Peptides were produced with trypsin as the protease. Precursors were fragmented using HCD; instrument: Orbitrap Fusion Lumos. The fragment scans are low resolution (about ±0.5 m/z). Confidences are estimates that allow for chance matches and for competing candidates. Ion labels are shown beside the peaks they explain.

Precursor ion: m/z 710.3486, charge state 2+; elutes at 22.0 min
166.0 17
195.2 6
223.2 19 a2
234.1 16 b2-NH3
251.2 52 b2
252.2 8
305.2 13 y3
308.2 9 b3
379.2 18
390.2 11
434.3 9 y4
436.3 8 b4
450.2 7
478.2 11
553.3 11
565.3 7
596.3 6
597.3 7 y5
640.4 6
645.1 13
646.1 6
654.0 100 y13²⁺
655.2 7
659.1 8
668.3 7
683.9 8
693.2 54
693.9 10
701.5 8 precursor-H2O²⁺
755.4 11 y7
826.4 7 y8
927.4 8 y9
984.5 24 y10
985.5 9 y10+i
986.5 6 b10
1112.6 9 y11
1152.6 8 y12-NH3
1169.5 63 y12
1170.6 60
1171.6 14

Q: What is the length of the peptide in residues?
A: Number of residues: 14.

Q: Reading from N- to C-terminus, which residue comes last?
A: K (lysine).

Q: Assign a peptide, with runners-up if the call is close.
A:
1. LHGQGTATGYEGTK: 99%